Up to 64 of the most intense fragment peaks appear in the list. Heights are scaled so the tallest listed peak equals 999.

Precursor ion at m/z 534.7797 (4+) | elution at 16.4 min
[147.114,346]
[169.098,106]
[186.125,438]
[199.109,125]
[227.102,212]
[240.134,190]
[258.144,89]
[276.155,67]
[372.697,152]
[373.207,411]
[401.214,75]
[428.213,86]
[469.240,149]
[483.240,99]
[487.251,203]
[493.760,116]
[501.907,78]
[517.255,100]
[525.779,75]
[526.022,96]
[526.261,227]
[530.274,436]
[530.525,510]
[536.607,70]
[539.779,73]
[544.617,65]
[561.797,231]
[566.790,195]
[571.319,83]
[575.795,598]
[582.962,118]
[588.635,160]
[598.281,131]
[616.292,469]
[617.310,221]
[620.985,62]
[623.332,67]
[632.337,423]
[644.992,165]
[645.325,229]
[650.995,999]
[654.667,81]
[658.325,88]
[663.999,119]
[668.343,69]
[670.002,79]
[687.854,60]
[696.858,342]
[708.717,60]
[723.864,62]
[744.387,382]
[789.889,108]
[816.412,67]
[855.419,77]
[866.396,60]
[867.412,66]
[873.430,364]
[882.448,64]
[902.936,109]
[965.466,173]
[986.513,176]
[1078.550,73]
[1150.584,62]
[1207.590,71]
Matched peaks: y1 +K = 147.11, y2 +E = 276.16, y3 +P = 373.21, y4 +N = 487.25, y5 +E = 616.29, y6 +K = 744.39, y6++ = 372.70, y7 +E = 873.43, y8 +L = 986.51, y8++ = 493.76, y11++ +YSV = 668.34, y15+++ = 617.31, y16+++ +T = 651.00, b2 +GK = 186.13, b7++ = 401.21, b9++ +YS = 526.26, b10 +V = 1150.58, b10++ = 575.80, b11++ +L = 632.34, b12++ +E = 696.86, b15++ +KEN = 882.45, b15+++ = 588.64, b16+++ +P = 620.99, b17+++ +E = 664.00, y2-H2O = 258.14, y4-H2O = 469.24, y5-H2O = 598.28, y7-H2O = 855.42, y7-H2O++ = 428.21, b2-NH3 = 169.10, b9-H2O++ = 517.26, b10-H2O++ = 566.79, b11-H2O++ = 623.33, b12-H2O++ = 687.85, p-H2O++++ = 530.27, p-NH3++++ = 530.53, int(PE-CO) = 199.11, int(PE) = 227.10
Sequence: GKTKDRDYSVLEKENPEK
Posterior probability: 0.99
Close rivals: n/a
Chemical formula: C91H150N26O33 | Precursor mass error: +1.8 ppm | Precursor neutral mass: 2135.090 Da | Order taken from the database: G1-K2, K4-D7, Y8-S9

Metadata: The biological source of the sample is Homo sapiens. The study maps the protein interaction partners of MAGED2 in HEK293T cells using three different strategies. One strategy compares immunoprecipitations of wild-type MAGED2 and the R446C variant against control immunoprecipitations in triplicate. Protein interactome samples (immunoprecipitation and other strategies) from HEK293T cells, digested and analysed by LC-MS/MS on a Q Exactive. Sample conditions: strain: HEK293T; material: cells. Protein cleavage by trypsin. Precursor fragmentation: HCD.